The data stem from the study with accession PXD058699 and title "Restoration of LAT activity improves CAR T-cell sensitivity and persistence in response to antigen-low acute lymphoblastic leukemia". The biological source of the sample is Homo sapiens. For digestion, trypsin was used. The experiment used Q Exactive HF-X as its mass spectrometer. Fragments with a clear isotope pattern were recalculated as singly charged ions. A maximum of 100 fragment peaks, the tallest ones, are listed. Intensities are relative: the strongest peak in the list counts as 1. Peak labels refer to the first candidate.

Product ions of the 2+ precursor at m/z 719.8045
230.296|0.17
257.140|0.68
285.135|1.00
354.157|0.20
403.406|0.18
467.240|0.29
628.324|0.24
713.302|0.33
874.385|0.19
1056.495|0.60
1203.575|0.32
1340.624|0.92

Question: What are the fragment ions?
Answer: 628.324 (y5), 874.385 (y7), 285.135 (b2), 1056.495 (y9-98), 1203.575 (y10-98), 354.157 (b3-98), 467.240 (b4-98), 713.302 (b6-98), 257.140 (a2)

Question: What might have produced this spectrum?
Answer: HFS[Phospho]IMDFNSEK[Label:2H(4)]
Estimated probability: 0.99
Next best: none in contention

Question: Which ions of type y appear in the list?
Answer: y5 and y7.

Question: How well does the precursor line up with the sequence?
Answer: Error in ppm: +0.5 (calculated m/z 719.8042).

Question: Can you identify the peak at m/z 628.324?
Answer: m/z 628.324 is labelled y5, which refers to the last 5 residues (FNSEK), charge 1+.